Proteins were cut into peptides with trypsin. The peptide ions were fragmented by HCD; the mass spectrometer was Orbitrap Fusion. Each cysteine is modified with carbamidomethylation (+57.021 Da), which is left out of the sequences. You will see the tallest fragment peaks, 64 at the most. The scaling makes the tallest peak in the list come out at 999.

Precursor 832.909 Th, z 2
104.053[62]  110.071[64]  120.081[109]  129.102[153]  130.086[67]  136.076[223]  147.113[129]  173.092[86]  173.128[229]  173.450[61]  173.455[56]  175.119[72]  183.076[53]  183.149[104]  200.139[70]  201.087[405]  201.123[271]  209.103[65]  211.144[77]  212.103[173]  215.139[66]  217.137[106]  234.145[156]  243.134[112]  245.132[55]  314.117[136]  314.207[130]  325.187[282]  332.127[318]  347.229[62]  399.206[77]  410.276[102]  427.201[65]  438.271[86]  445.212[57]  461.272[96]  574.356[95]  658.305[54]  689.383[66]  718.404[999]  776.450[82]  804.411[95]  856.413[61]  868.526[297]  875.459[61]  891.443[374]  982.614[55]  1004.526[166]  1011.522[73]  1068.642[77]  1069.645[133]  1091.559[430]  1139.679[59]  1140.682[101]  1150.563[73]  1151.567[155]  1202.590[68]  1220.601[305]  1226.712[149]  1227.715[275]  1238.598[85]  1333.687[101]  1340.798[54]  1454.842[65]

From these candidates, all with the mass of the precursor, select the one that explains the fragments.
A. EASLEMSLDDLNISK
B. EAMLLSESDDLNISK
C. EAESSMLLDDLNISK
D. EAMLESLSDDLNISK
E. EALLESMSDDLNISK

It is D, EAMLESLSDDLNISK.

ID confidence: 0.99
Labelled peaks: 104.053 is M immonium, 129.102 is y1-H2O, 130.086 is y1-NH3, 147.113 is y1, 173.092 is a2, 183.076 is b2-H2O, 201.087 is b2, 234.145 is y2, 314.117 is b3-H2O, 332.127 is b3, 347.229 is y3, 427.201 is b4-H2O, 445.212 is b4, 461.272 is y4, 574.356 is y5, 689.383 is y6, 804.411 is y7, 891.443 is y8, 1004.526 is y9, 1091.559 is y10, 1202.590 is y11-H2O, 1220.601 is y11, 1333.687 is y12